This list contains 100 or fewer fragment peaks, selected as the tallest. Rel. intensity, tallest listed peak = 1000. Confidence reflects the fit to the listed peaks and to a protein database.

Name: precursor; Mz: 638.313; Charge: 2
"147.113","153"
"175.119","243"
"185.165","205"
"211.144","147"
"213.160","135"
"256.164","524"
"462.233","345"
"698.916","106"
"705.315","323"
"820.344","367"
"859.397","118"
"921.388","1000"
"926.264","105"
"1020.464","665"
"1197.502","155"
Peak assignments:
y1+ 175.119
y4+ 462.233
y6+ 705.315
y7+ 820.344
y8+ 921.388
y9+ 1020.464
b3+ 256.164
int. IV-CO 185.165
int. IV 213.160
Candidate sequences: {"AAIVTDQDTGER": "99%"}
Modifications: none
Formula: C51H86N16O22
Termini: one end was not made by the enzyme

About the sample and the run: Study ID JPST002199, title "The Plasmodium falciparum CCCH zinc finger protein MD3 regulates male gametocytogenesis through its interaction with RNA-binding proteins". The study asks how the CCCH zinc finger protein MD3 controls male gametocyte development in Plasmodium falciparum. Proximity labelling (BioID) of MD3 in gametocytes, followed by mass spectrometry of the biotinylated proteins, was used to map its interaction network. Recorded for this sample: organism: Plasmodium falciparum. The digestion used trypsin. Note that fragmentation was by HCD.